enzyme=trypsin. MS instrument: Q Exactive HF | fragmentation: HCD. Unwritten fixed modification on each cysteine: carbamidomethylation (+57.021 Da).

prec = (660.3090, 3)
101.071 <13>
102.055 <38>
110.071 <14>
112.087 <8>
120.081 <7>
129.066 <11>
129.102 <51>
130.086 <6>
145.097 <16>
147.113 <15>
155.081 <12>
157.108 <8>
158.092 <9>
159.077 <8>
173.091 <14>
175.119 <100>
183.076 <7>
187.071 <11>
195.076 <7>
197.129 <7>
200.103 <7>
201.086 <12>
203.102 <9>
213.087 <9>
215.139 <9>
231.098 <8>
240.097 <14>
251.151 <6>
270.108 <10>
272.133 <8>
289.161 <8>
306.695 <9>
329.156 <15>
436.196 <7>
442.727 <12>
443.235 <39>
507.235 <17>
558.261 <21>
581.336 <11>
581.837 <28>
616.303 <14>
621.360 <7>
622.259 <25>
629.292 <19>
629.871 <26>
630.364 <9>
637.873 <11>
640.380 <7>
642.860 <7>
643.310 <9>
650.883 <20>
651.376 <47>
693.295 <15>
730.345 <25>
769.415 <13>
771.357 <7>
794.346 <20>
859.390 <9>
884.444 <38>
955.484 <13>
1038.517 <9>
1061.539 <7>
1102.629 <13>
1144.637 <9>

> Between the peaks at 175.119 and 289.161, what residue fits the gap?
It works out to 114.042, which fits asparagine (N) (residue mass 114.043).

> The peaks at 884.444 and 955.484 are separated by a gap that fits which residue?
The gap comes to 71.040. The residue that fits is alanine (A), residue mass 71.037.

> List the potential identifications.
LQRELEDATETADAM[+15.9949]NR, probability 99%

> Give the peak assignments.
175.12 -> y1, 443.24 -> y4-CH4SO, 884.44 -> b7, 102.06 -> imm E, 730.35 -> y7-CH4SO, 622.26 -> y5, 558.26 -> y5-CH4SO, 794.35 -> y7, 507.24 -> y4, 693.30 -> y6, 769.42 -> b6, 101.07 -> imm Q, 955.48 -> b8, 442.73 -> b7²⁺, 859.39 -> y8-CH4SO, 158.09 -> y1-NH3, 1038.52 -> b9-H2O, 112.09 -> imm R-NH3, 289.16 -> y2, 272.13 -> y2-NH3, 157.11 -> y1-H2O, 640.38 -> b5, 436.20 -> y3

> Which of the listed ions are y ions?
y1, y2, y3, y4, y5, y6 and y7.

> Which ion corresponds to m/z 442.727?
The ion observed at m/z 442.727 is b7²⁺. It represents the first 7 residues (LQRELED), charge 2+.